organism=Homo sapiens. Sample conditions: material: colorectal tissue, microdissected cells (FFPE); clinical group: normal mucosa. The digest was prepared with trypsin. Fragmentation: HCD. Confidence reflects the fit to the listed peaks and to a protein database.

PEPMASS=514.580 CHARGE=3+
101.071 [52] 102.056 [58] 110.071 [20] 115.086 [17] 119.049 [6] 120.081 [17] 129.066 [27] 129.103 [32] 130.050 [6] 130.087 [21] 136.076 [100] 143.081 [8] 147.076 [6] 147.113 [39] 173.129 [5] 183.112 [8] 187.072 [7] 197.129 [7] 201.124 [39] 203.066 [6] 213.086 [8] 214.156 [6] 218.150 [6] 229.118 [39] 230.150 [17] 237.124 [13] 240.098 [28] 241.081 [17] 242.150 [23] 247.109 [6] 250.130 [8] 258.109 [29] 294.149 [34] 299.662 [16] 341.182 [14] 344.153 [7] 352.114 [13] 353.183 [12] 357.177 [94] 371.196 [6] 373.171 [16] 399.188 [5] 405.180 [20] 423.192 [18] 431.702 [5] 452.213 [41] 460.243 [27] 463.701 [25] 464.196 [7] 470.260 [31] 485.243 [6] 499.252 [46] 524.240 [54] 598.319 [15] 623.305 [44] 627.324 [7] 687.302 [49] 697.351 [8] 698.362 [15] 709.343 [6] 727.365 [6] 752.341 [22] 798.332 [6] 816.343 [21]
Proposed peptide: VEQLQQEYTEM(+15.99)K
Probability correct: 99%
PTMs: oxidation on M11 | Chemical formula: C65H104N16O25S | Explained intensity: 73% | Bonds covered: 10 of 11 | Organism: Homo sapiens | Measured neutral mass: 1540.718 Da
Peak annotations: 136.076 = imm(Y), 357.177 = b(3), 102.056 = imm(E), 524.240 = y(4), 101.071 = imm(Q), 687.302 = y(5), 499.252 = int. EQLQ, 623.305 = y(5)-CH4SO, 201.124 = a(2), 147.113 = y(1), 229.118 = b(2), 294.149 = y(2), 129.103 = y(1)-H2O, 470.260 = b(4), 258.109 = int. EQ, 240.098 = int. EQ-H2O, 460.243 = y(4)-CH4SO, 463.701 = y(7)-H2O++, 242.150 = int. QL, 752.341 = y(6)-CH4SO, 130.087 = y(1)-NH3, 816.343 = y(6), 405.180 = y(3)-H2O, 423.192 = y(3), 230.150 = y(2)-CH4SO, 598.319 = b(5), 344.153 = y(5)++, 464.196 = y(7)-NH3++, 798.332 = y(6)-H2O, 214.156 = int. QL-CO